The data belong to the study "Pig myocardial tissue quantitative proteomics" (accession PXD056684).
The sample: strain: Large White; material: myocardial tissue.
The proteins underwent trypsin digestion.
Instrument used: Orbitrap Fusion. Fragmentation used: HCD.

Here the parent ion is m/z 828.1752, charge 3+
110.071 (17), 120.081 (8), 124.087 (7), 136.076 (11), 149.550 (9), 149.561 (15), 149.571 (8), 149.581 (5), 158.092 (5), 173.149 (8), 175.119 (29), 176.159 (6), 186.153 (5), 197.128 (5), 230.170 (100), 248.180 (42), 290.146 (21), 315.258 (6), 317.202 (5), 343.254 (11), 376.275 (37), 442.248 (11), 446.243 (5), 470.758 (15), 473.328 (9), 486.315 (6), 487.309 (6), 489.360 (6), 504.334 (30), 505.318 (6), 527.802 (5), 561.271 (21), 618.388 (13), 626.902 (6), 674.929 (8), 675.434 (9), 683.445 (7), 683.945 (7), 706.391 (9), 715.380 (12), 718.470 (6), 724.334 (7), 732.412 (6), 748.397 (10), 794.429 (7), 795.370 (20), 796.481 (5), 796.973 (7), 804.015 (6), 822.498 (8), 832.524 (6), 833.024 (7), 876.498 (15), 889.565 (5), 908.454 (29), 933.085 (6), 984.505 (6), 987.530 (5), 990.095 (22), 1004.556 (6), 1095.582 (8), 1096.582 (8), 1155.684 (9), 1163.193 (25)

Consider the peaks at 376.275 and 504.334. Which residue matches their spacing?
Gap 128.059: glutamine (Q), residue mass 128.059.

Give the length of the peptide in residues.
Length: 16 residues.

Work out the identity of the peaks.
whole tag	230.17
y1	376.28
y2	504.33
b14 2+	990.10
y6	876.50
b7-NH3 2+	618.39
y4	706.39
b8-NH3 2+ iso1	675.43
prec-NH3 3+	822.50
b8-NH3 2+	674.93
b8 2+ iso1	683.95
b11 2+ iso1	833.02
b8 2+	683.45
y2-NH3	487.31
b10 2+	804.02
b7 2+	626.90
b11 2+	832.52
b4 2+	486.32
b2	718.47
y7	1004.56
y7-NH3	987.53

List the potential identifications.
{"(+229.16)-MK(+229.16)PRPIAILQGLSDQK(+229.16)": "very strong"}
Apparently also in the isolation window: (+229.16)-SEDYALPVYVDR, 2+, precursor 828.43. Ions: y1 175.12, y2 290.15, b2 446.24, b3 561.27, b4 724.33, y6 748.40, b5 795.37, b6 908.45, y9 1095.58